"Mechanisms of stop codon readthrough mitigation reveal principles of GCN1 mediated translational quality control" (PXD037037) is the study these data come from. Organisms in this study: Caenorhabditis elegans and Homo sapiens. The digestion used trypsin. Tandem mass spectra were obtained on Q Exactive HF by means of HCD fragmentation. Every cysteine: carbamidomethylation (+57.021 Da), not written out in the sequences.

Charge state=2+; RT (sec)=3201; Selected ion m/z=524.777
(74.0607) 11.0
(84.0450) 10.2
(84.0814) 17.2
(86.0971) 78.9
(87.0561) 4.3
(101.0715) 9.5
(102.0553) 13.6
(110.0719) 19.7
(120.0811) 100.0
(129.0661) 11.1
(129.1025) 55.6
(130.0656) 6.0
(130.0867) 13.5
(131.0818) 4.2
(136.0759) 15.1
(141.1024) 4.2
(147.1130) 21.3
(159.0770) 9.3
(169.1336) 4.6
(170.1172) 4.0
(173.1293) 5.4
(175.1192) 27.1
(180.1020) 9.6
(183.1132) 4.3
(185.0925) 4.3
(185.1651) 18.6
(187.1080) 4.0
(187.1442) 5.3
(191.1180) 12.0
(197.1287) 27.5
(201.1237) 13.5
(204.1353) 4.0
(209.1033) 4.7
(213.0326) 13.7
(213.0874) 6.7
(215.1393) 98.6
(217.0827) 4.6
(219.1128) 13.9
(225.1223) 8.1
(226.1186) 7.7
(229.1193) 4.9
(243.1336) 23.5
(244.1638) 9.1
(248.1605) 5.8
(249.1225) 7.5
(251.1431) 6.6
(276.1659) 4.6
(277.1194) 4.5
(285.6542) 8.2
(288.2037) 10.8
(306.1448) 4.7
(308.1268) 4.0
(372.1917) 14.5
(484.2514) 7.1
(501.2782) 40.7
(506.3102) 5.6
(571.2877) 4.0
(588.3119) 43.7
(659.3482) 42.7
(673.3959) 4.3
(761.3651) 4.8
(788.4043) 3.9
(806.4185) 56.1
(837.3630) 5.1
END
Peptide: EIFASPQTR (confidence 0.99)
Formula: C46H73N13O15
Monoisotopic mass: 1047.5349 Da
Matched intensity: 65%
Bonds covered: 6 of 8
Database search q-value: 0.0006
Protein: UDP-N-acetylglucosamine/UDP-N-acetylgalactosamine transporter nstp-4 (nstp-4, O16658)
Position in protein: 82-90
Observed mass: 1047.539 Da
Explained peaks: imm(T) at 74.0607, imm(E-H2O) at 84.0450, imm(L/I) at 86.0971, imm(Q) at 101.0715, a1 at 102.0553, imm(F) at 120.0811, internal-AS-CO at 131.0818, internal-AS at 159.0770, y1 at 175.1192, internal-SP at 185.0925, internal-FA-CO at 191.1180, a2 at 215.1393, internal-FA at 219.1128, b2-H2O at 225.1223, internal-PQ at 226.1186, b2 at 243.1336, y4^2 at 251.1431, y2 at 276.1659, y5-H2O^2 at 285.6542, internal-FAS at 306.1448, b3-H2O at 372.1917, y4-NH3 at 484.2514, y4 at 501.2782, y5-NH3 at 571.2877, y5 at 588.3119, y6 at 659.3482, y7-H2O at 788.4043, y7 at 806.4185